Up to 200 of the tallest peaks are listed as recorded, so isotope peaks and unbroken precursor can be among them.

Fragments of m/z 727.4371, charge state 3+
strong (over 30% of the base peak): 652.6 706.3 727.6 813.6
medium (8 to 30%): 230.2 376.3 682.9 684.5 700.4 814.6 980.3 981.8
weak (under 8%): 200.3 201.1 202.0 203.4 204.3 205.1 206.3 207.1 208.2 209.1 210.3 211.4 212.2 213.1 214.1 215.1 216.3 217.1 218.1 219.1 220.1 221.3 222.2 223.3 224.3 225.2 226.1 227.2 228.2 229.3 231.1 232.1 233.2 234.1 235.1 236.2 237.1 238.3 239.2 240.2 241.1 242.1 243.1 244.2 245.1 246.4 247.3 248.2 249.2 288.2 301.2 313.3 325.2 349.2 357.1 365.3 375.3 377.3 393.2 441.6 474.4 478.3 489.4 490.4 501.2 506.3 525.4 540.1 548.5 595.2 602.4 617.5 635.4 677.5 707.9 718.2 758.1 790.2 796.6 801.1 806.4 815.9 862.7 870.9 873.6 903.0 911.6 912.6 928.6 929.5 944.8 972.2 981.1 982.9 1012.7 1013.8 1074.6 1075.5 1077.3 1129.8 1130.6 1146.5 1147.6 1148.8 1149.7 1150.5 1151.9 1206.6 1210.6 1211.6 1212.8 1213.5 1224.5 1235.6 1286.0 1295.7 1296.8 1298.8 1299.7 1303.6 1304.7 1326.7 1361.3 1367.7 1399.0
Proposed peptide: [TMT6plex]-YLEM[Oxidation]LK[TMT6plex]DPNIIK[TMT6plex] 99%
Modifications: a TMT 6/10/11-plex tag on the N-terminus, oxidation on M4, a TMT 6/10/11-plex tag on K6 and a TMT 6/10/11-plex tag on K12 | Precursor mass error: -0.0 ppm | Cleavages seen: 8 of 11 | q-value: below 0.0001 | Source protein: Glutamyl aminopeptidase (Enpep, P16406) | Protein positions: 826-837 | Measured neutral mass: 2179.289 Da
Peaks accounted for: 376.3 y1; 489.4 y2; 602.4 y3; 813.6 y5; 700.4 y8++; 393.2 b1; 506.3 b2; 635.4 b3; 684.5 b7++; 790.2 b9++; 903.0 b11++; 796.6 y5-NH3; 911.6 y6-NH3; 617.5 b3-H2O; 365.3 a1; 377.3 y1 iso1; 490.4 y2 iso1; 814.6 y5 iso1; 912.6 y6-NH3 iso1

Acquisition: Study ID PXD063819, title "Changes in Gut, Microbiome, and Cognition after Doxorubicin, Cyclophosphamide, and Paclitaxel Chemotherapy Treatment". Source organism: Mus musculus. The digesting enzyme was trypsin. Spectra were acquired on Orbitrap Eclipse. The fragment scans are low resolution (about ±0.5 m/z).